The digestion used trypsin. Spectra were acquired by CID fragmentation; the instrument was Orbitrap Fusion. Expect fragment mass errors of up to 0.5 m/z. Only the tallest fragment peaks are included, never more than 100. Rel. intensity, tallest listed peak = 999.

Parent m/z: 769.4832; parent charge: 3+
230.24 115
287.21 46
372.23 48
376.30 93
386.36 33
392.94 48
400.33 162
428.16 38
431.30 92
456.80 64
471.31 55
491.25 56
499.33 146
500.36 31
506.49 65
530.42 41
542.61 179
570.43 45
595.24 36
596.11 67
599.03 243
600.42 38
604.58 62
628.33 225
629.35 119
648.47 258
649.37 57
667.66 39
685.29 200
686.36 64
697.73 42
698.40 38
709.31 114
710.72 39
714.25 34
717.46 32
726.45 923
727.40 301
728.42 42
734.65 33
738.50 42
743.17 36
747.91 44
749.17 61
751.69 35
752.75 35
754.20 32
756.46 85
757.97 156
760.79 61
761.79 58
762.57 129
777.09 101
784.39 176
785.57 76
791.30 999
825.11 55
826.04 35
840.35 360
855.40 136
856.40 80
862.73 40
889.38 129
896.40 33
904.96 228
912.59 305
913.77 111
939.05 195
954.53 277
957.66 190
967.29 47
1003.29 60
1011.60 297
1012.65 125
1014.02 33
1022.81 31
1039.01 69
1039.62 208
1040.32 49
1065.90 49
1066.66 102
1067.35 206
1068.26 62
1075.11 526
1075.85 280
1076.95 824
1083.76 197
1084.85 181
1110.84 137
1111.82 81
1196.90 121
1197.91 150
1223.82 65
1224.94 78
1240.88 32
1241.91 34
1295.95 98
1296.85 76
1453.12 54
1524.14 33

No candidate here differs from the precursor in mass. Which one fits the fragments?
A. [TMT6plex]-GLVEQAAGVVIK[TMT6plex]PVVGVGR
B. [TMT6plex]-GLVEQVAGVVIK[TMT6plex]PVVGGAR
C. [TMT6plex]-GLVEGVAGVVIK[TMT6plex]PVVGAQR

C

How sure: 99%
Matched peaks:
ion	m/z
b12++	791.30
y7	726.45
y15++	840.35
b8	912.59
y7 iso1	727.40
b9	1011.60
y17++	954.53
y10++	648.47
y9++	599.03
y16++	904.96
b4	628.33
b5	685.29
y8	1083.76
b15++	939.05
y8++	542.61
b6	784.39
b2	400.33
b3	499.33
b10	1110.84
b7	855.40
b14++	889.38
b9 iso1	1012.65
y9	1196.90
y7-NH3	709.31
b8 iso1	913.77
b18++ or y8-NH3	1066.66
y10	1295.95
y4	431.30
a6	756.46
b10 iso1	1111.82
b7 iso1	856.40
y10 iso1	1296.85
b6 iso1	785.57
b9++	506.49
b11	1223.82
b5 iso1	686.36
a3	471.31
a2	372.23
b16++	967.29
b1	287.21
y5	530.42
b3 iso1	500.36